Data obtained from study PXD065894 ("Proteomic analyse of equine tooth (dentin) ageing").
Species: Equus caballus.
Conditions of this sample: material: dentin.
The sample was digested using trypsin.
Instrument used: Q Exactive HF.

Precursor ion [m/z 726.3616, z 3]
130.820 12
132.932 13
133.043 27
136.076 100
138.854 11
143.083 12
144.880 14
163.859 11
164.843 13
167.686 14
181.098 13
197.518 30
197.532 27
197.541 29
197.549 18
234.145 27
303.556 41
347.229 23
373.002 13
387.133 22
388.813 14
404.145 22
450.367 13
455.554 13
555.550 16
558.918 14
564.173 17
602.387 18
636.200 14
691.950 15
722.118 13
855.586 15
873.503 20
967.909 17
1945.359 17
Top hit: [Gln->pyro-Glu]-QEYC[Carbamidomethyl]LKPEC[Carbamidomethyl]IEAAAAILSK (90%)
PTMs: cyclisation to pyroglutamate on the N-terminus, carbamidomethylation on C4 and carbamidomethylation on C9
Elemental formula: C95H153N23O31S2
Monoisotopic mass: 2176.0544 Da
Matched intensity: 39%
Cleavages seen: 6 of 18
Protein's organism: Equus caballus
Observed mass: 2176.063 Da
Annotation:
133.043 → imm(C(cam))
136.076 → imm(Y)
234.145 → y2
347.229 → y3
387.133 → int(PEC[Carbamidomethyl])
404.145 → b3
564.173 → b4
602.387 → y6
873.503 → y9